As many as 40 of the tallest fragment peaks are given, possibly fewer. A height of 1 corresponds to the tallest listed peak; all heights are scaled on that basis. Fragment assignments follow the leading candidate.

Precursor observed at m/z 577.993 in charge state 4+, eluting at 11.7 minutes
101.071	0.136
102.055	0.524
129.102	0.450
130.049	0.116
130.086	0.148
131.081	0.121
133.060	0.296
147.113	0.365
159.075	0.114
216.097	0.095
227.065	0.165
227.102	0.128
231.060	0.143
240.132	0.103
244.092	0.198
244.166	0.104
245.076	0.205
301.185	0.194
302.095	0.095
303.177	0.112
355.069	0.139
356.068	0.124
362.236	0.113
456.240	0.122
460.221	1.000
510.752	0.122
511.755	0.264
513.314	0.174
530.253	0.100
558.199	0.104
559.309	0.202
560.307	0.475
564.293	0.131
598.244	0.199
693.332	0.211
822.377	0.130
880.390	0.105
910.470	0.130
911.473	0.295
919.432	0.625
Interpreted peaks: 460.221 = y8++, 919.432 = y8, 102.055 = immonium E, 129.102 = y1-H2O, 147.113 = y1, 693.332 = y6, 598.244 = b5-NH3, 130.086 = y1-NH3, 101.071 = a1, 564.293 = y5, 822.377 = y7, 510.752 = y9++, 362.236 = y3, 558.199 = internal-PEESD, 240.132 = b2-NH3, 530.253 = y10-H2O++, 302.095 = internal-DEG
Candidates:
1) QKQDDEEDDEGTPEESDKSK, 0.90
Modifications: none; Formula: C90H141N25O46; Cleavages seen: 7 of 19; Source protein: HMG box domain-containing protein (AXG93_777s1140, A0A176VRX4); Position in protein: 130-149; Observed mass: 2307.943 Da; Order taken from the database: Q1-G11, S16-D17, K18-S19

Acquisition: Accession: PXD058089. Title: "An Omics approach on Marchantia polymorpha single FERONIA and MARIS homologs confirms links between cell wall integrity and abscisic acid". Sample from Marchantia polymorpha. Digestion protease: trypsin. Fragmentation: HCD; instrument: Q Exactive Plus.